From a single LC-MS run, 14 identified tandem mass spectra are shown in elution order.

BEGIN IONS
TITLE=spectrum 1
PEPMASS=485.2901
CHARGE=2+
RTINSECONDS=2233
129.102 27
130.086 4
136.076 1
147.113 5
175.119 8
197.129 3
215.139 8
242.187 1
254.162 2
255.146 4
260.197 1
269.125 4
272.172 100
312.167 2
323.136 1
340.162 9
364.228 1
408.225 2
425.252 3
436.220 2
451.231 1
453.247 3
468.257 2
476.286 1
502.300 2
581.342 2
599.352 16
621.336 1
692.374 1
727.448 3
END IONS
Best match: KEINPQIK, probability 0.90
Annotated peaks: 129.102 -> y1-H2O | 599.352 -> y5 | 147.113 -> y1 | 130.086 -> y1-NH3 | 476.286 -> precursor-H2O²⁺ | 260.197 -> y2 | 242.187 -> y2-H2O | 692.374 -> b6-H2O

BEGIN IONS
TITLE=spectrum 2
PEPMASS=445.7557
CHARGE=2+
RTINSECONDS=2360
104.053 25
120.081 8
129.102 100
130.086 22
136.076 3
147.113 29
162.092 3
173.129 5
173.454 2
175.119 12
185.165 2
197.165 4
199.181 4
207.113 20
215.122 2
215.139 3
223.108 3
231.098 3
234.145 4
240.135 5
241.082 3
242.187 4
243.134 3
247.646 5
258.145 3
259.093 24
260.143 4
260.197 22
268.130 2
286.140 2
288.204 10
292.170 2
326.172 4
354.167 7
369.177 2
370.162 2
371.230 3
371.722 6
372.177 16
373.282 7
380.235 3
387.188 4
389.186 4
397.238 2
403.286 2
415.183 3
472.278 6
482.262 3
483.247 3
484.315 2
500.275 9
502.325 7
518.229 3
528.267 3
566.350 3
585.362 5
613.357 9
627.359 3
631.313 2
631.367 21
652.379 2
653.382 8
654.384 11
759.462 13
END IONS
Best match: MKEEILK, probability 0.99
Annotated peaks: 129.102 -> y1-H2O | 147.113 -> y1 | 104.053 -> imm M | 260.197 -> y2 | 130.086 -> y1-NH3 | 631.367 -> y5 | 372.177 -> int. EEI | 759.462 -> y6 | 500.275 -> int. KEEI | 613.357 -> y5-H2O | 373.282 -> y3 | 354.167 -> int. EEI-H2O | 502.325 -> y4 | 371.722 -> y6-NH3²⁺ | 260.143 -> b2 | 387.188 -> int. KEE | 389.186 -> b3 | 242.187 -> y2-H2O | 380.235 -> y6²⁺ | 518.229 -> b4 | 371.230 -> y6-H2O²⁺ | 369.177 -> int. KEE-H2O | 484.315 -> y4-H2O | 631.313 -> b5

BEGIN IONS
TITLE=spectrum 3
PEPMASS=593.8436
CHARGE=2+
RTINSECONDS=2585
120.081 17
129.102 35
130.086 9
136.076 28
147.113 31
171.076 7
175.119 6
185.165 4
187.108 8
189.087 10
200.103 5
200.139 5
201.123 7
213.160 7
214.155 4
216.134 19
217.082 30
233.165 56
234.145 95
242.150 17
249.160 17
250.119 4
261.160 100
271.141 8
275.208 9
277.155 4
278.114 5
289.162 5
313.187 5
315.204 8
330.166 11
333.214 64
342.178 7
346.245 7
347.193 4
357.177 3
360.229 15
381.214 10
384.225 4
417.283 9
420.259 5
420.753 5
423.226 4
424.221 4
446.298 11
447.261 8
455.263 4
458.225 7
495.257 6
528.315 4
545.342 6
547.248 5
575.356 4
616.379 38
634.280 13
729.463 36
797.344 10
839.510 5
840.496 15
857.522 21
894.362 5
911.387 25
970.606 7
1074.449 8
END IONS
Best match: TDIQIAQAAKK, probability 0.99
Annotated peaks: 616.379 -> y6 | 729.463 -> y7 | 129.102 -> y1-H2O | 147.113 -> y1 | 217.082 -> b2 | 857.522 -> y8 | 840.496 -> y8-NH3 | 330.166 -> b3 | 189.087 -> a2 | 130.086 -> y1-NH3 | 275.208 -> y2 | 417.283 -> y4 | 271.141 -> int. AQA | 346.245 -> y3 | 342.178 -> int. AQAA | 458.225 -> b4 | 970.606 -> y9 | 545.342 -> y5 | 420.753 -> y8-NH3²⁺ | 313.187 -> int. QIA | 384.225 -> int. IAQA | 528.315 -> y5-NH3 | 357.177 -> int. DIQ
Likely co-fragmented peptide: LYNYSEENR [z=2] - 175.119 -> y1 | 277.155 -> b2 | 289.162 -> y2 | 547.248 -> y4 | 634.280 -> y5 | 797.344 -> y6 | 911.387 -> y7 | 1074.449 -> y8

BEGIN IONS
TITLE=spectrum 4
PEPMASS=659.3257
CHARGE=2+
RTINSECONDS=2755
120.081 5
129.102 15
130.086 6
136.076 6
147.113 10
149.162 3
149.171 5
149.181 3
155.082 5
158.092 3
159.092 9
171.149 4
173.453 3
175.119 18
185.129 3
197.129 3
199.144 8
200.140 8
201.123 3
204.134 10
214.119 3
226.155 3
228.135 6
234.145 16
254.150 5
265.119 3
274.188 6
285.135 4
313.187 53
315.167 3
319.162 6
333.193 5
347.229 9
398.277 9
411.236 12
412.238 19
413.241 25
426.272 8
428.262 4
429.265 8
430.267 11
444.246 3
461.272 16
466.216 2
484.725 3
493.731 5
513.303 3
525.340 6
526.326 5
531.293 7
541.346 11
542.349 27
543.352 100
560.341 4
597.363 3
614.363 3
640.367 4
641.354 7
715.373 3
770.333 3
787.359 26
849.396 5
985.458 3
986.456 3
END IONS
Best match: RLEESGDPTWK, probability 0.90
Annotated peaks: 787.359 -> b7 | 129.102 -> y1-H2O | 147.113 -> y1 | 159.092 -> imm W | 531.293 -> y4 | 130.086 -> y1-NH3 | 333.193 -> y2 | 770.333 -> b7-NH3 | 986.456 -> b9 iso1 | 985.458 -> b9 | 484.725 -> b9-NH3²⁺

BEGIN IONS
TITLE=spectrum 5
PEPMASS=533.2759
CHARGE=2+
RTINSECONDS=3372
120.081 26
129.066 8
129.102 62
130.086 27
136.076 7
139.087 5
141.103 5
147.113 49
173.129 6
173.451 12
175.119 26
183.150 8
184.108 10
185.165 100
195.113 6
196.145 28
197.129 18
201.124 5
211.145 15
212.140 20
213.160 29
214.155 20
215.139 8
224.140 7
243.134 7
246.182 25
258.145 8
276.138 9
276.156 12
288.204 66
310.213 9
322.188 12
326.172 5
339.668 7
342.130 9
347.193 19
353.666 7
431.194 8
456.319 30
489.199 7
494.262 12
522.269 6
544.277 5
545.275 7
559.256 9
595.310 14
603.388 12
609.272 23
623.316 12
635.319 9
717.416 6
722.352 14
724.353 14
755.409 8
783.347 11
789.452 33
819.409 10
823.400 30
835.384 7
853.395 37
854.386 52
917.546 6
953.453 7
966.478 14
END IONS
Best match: VLEETFAEK, probability 0.99
Annotated peaks: 185.165 -> a2 | 129.102 -> y1-H2O | 147.113 -> y1 | 853.395 -> y7 | 213.160 -> b2 | 130.086 -> y1-NH3 | 120.081 -> imm F | 347.193 -> y3 | 595.310 -> y5 | 724.353 -> y6 | 966.478 -> y8 | 276.156 -> y2 | 494.262 -> y4 | 258.145 -> y2-H2O | 835.384 -> y7-H2O
Likely co-fragmented peptide: M[Oxidation]KGEFPLVK [z=2] - 246.182 -> y2 | 276.138 -> b2 | 456.319 -> y4 | 603.388 -> y5 | 609.272 -> b5 | 789.452 -> y7 | 819.409 -> b7 | 917.546 -> y8

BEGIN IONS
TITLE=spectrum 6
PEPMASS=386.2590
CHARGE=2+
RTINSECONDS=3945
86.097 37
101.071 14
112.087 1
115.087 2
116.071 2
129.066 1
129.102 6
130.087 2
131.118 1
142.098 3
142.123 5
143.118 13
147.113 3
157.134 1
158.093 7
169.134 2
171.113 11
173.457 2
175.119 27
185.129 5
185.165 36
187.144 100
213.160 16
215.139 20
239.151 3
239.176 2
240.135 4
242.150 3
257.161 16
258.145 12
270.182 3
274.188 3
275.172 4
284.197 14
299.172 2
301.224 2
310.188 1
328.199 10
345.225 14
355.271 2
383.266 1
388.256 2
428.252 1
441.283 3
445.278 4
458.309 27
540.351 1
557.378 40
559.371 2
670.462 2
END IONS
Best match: TLVIAVR, probability 0.99
Annotated peaks: 187.144 -> a2 | 557.378 -> y5 | 86.097 -> imm L/I | 185.165 -> int. LV-CO | 458.309 -> y4 | 175.119 -> y1 | 215.139 -> b2 | 257.161 -> y2-NH3 | 213.160 -> int. LV | 345.225 -> y3 | 284.197 -> int. VIA | 143.118 -> int. AV-CO | 171.113 -> int. AV | 328.199 -> y3-NH3 | 158.093 -> y1-NH3 | 185.129 -> int. IA | 274.188 -> y2 | 441.283 -> y4-NH3 | 670.462 -> y6 | 157.134 -> int. IA-CO | 112.087 -> imm R-NH3 | 383.266 -> int. VIAV | 540.351 -> y5-NH3

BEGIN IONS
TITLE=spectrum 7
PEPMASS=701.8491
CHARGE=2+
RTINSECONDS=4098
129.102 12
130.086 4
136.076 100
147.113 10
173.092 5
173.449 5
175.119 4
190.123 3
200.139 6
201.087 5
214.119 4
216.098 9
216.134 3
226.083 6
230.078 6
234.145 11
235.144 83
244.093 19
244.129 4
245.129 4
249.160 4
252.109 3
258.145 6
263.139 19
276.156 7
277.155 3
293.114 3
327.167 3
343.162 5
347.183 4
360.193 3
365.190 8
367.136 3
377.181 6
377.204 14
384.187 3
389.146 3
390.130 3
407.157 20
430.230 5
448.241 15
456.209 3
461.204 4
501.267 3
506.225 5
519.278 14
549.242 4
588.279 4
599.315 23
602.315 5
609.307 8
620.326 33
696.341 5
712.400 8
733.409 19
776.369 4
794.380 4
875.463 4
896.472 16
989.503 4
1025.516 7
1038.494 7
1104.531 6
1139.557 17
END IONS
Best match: NLHNDISPFMSK, probability 0.90
Annotated peaks: 129.102 -> y1-H2O | 234.145 -> y2 | 147.113 -> y1 | 365.190 -> b3 | 609.307 -> y5 | 1038.494 -> b9 | 200.139 -> a2 | 696.341 -> y6 | 130.086 -> y1-NH3 | 588.279 -> y10²⁺ | 347.183 -> b3-H2O | 776.369 -> b7-H2O | 794.380 -> b7 | 216.134 -> y2-H2O
Likely co-fragmented peptide: YVNEYITAATEK [z=2] - 263.139 -> b2 | 276.156 -> y2 | 377.181 -> b3 | 377.204 -> y3 | 448.241 -> y4 | 506.225 -> b4 | 519.278 -> y5 | 620.326 -> y6 | 733.409 -> y7 | 896.472 -> y8 | 1025.516 -> y9 | 1139.557 -> y10

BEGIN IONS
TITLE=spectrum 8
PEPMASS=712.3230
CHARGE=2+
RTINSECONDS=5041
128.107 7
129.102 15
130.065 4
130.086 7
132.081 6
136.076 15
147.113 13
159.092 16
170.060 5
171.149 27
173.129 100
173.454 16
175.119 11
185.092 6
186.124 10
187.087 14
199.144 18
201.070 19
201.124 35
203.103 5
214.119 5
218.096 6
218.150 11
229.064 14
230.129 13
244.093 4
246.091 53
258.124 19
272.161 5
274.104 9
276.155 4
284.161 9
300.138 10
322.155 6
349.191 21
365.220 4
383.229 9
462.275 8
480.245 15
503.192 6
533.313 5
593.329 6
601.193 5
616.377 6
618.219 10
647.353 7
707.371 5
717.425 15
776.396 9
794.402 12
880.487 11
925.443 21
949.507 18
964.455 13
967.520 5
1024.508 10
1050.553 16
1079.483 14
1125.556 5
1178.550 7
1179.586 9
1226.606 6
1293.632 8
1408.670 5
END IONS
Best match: MNVDGMENAIMAK, probability 0.99
Annotated peaks: 246.091 -> b2 | 201.124 -> y2-NH3 | 349.191 -> y3 | 129.102 -> y1-H2O | 1079.483 -> y10 | 229.064 -> b2-NH3 | 964.455 -> y9 | 147.113 -> y1 | 218.150 -> y2 | 776.396 -> y7 | 462.275 -> y4 | 130.086 -> y1-NH3 | 1178.550 -> y11 | 647.353 -> y6 | 218.096 -> a2 | 533.313 -> y5
Likely co-fragmented peptide: VVTTVMSNIGFEK [z=2] - 199.144 -> b2 | 276.155 -> y2 | 480.245 -> y4 | 593.329 -> y5 | 707.371 -> y6 | 794.402 -> y7 | 925.443 -> y8 | 1024.508 -> y9 | 1125.556 -> y10 | 1226.606 -> y11

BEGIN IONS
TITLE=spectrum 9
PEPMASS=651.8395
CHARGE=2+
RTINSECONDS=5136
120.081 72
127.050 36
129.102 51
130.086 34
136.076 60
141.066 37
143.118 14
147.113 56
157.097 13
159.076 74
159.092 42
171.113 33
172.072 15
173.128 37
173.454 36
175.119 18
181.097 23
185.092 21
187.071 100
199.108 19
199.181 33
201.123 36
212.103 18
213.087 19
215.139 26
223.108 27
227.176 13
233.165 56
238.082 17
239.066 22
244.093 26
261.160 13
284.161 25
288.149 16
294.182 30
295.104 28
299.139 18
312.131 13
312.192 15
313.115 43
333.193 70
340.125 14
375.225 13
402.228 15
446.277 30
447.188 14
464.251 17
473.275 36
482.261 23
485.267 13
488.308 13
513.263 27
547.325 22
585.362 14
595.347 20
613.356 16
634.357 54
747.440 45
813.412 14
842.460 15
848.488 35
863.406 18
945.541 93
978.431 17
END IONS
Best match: GEGNPTLSTLWK, probability 0.99
Annotated peaks: 187.071 -> b2 | 945.541 -> y8 | 159.076 -> a2 | 333.193 -> y2 | 147.113 -> y1 | 634.357 -> y5 | 129.102 -> y1-H2O | 747.440 -> y6 | 159.092 -> imm W | 473.275 -> y8²⁺ | 848.488 -> y7 | 130.086 -> y1-NH3 | 294.182 -> int. PTL-H2O | 446.277 -> y3 | 244.093 -> b3 | 547.325 -> y4 | 613.356 -> int. PTLSTL | 312.192 -> int. PTL | 340.125 -> b4-H2O

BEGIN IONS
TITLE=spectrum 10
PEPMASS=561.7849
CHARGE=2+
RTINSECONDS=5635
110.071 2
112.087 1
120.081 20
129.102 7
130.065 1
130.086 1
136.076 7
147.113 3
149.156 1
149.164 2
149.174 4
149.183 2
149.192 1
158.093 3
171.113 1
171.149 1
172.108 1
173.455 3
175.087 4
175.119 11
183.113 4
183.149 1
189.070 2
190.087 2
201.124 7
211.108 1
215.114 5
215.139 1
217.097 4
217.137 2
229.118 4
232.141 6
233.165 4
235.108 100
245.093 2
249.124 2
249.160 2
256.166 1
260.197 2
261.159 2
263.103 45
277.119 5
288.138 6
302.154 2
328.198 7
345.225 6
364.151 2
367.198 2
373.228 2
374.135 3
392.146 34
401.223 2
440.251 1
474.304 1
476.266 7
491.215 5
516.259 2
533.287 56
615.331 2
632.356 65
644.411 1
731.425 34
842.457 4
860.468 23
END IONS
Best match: DFEVVGMIGR, probability 0.99
Annotated peaks: 235.108 -> a2 | 632.356 -> y6 | 533.287 -> y5 | 263.103 -> b2 | 731.425 -> y7 | 392.146 -> b3 | 860.468 -> y8 | 120.081 -> imm F | 175.119 -> y1 | 328.198 -> y3-NH3 | 201.124 -> int. EV-CO | 476.266 -> y4 | 232.141 -> y2 | 345.225 -> y3 | 288.138 -> int. VGM | 277.119 -> int. FE | 215.114 -> y2-NH3 | 491.215 -> b4 | 229.118 -> int. EV | 842.457 -> y8-H2O | 158.093 -> y1-NH3 | 374.135 -> b3-H2O | 245.093 -> b2-H2O | 516.259 -> y5-NH3 | 364.151 -> a3 | 189.070 -> int. GM | 401.223 -> int. VGMI | 615.331 -> y6-NH3 | 249.124 -> int. FE-CO | 302.154 -> int. GMI | 256.166 -> int. VVG | 112.087 -> imm R-NH3 | 171.113 -> int. IG | 211.108 -> int. EV-H2O

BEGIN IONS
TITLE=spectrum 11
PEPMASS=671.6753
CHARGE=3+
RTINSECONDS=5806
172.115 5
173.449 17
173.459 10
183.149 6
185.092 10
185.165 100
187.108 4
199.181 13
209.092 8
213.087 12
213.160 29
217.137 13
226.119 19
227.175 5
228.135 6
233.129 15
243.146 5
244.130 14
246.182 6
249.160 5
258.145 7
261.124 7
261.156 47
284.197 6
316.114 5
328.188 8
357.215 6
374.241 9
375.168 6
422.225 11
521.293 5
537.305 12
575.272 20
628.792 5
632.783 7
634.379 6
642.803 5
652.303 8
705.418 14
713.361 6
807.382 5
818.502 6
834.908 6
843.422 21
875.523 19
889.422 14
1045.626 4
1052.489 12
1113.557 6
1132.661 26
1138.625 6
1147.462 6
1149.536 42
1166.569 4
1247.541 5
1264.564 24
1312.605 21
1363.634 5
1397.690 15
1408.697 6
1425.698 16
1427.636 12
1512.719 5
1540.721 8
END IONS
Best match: IVDPYNFERLNDYINK, probability 0.90
Annotated peaks: 185.165 -> a2 | 261.156 -> y2 | 213.160 -> b2 | 843.422 -> y13²⁺ | 244.130 -> y2-NH3 | 537.305 -> y4 | 374.241 -> y3 | 328.188 -> b3 | 357.215 -> y3-NH3 | 375.168 -> int. PYN | 713.361 -> y11²⁺ | 1408.697 -> y11-NH3 | 834.908 -> y13-NH3²⁺ | 243.146 -> y2-H2O | 807.382 -> int. PYNFER

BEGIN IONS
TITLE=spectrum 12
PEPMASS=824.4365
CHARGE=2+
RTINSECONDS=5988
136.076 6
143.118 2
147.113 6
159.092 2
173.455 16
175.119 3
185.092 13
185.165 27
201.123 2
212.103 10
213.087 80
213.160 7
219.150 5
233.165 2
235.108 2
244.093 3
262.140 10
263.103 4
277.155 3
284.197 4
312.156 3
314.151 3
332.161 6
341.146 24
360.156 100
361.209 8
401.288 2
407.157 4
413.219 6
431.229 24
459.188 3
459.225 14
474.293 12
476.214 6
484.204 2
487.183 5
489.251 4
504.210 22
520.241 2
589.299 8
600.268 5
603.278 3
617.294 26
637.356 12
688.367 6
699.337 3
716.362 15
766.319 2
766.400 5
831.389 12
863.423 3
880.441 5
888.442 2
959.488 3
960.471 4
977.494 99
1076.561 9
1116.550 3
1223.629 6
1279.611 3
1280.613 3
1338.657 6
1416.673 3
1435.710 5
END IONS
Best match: IVPDFVPNEYLVDK, probability 0.99
Annotated peaks: 360.156 -> int. PDF | 977.494 -> y8 | 185.165 -> a2 | 617.294 -> int. PNEYL | 341.146 -> int. PNE | 504.210 -> int. PNEY | 716.362 -> int. PNEYLV | 459.225 -> int. VPDF | 637.356 -> y5 | 474.293 -> y4 | 262.140 -> y2 | 1076.561 -> y9 | 361.209 -> y3 | 213.160 -> b2 | 1223.629 -> y10 | 147.113 -> y1 | 1338.657 -> y11 | 136.076 -> imm Y | 1435.710 -> y12 | 880.441 -> y7 | 766.400 -> y6 | 960.471 -> y8-NH3 | 407.157 -> int. NEY | 489.251 -> y8²⁺ | 312.156 -> int. VPD | 959.488 -> y8-H2O | 863.423 -> y7-NH3 | 520.241 -> int. NEYL

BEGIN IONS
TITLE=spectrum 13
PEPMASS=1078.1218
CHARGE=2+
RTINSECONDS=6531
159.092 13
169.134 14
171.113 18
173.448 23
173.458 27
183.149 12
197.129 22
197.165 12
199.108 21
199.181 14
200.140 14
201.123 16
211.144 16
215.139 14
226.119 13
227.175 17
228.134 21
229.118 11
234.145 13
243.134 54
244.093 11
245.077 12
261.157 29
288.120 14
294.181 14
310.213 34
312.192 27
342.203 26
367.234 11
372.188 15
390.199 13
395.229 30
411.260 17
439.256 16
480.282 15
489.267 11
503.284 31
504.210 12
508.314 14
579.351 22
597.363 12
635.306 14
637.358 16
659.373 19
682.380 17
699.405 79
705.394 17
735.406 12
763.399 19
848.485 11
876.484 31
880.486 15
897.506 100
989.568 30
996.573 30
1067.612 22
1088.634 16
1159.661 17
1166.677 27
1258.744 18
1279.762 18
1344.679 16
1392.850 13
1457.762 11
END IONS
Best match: KISEASFIIVAVPTPVLENK, probability 0.99
Annotated peaks: 897.506 -> y8 | 699.405 -> y6 | 243.134 -> int. LE | 310.213 -> int. PVL | 503.284 -> y4 | 876.484 -> b8 | 395.229 -> int. VPTP | 989.568 -> b9 | 996.573 -> y9 | 261.157 -> y2 | 1166.677 -> y11 | 312.192 -> b3-NH3 | 342.203 -> int. VLE | 1067.612 -> y10 | 197.129 -> int. VP | 199.108 -> int. PT | 763.399 -> b7 | 1279.762 -> y12 | 171.113 -> int. VA | 1258.744 -> b12 | 682.380 -> y6-NH3 | 411.260 -> int. TPVL | 227.175 -> int. II | 439.256 -> int. PVLE | 637.358 -> int. PTPVLE | 201.123 -> int. IS | 1088.634 -> b10 | 880.486 -> y8-NH3 | 372.188 -> y3-H2O | 508.314 -> int. PTPVL | 215.139 -> int. LE-CO | 169.134 -> int. VP-CO | 199.181 -> int. II-CO | 288.120 -> int. SEA | 390.199 -> y3 | 1392.850 -> y13 | 735.406 -> a7 | 848.485 -> a8 | 244.093 -> int. EN | 367.234 -> int. VAVP

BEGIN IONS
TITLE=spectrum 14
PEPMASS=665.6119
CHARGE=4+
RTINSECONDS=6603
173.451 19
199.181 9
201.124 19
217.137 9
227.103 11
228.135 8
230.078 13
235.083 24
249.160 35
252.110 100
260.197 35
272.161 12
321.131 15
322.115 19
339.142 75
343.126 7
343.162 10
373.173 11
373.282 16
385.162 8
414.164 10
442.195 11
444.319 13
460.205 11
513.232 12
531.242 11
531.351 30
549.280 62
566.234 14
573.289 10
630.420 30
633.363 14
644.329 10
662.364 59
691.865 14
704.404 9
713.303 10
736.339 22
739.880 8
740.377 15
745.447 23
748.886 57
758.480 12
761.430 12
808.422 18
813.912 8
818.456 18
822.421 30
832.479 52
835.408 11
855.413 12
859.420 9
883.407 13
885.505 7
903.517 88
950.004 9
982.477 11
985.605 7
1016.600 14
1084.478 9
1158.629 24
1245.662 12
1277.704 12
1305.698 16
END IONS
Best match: NHSPLIVGLGEHQNFIASDVSAILK, probability 0.99
Annotated peaks: 252.110 -> b2 | 903.517 -> y9 | 339.142 -> b3 | 549.280 -> b5 | 662.364 -> b6 | 748.886 -> b14²⁺ | 832.479 -> y8 | 260.197 -> y2 | 531.351 -> y5 | 822.421 -> b15²⁺ | 630.420 -> y6 | 235.083 -> b2-NH3 | 745.447 -> y7 | 322.115 -> b3-NH3 | 818.456 -> b8 | 373.282 -> y3 | 321.131 -> b3-H2O | 740.377 -> b14-NH3²⁺ | 691.865 -> b13²⁺ | 1016.600 -> y10 | 444.319 -> y4 | 761.430 -> b7 | 1277.704 -> y12 | 272.161 -> int. IAS | 373.173 -> int. ASDV | 950.004 -> y18²⁺ | 739.880 -> b14-H2O²⁺ | 813.912 -> b15-NH3²⁺ | 228.135 -> int. GLG | 885.505 -> y9-H2O

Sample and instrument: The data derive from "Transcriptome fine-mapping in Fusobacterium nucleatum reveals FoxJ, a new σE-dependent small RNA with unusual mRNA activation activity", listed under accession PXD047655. The sample comes from Fusobacterium nucleatum subsp. nucleatum ATCC 23726. Sample conditions: strain: ATCC 23726; material: cells; genome: NZ_CP028109.1. Enzyme: trypsin. Acquired on Orbitrap Fusion with HCD.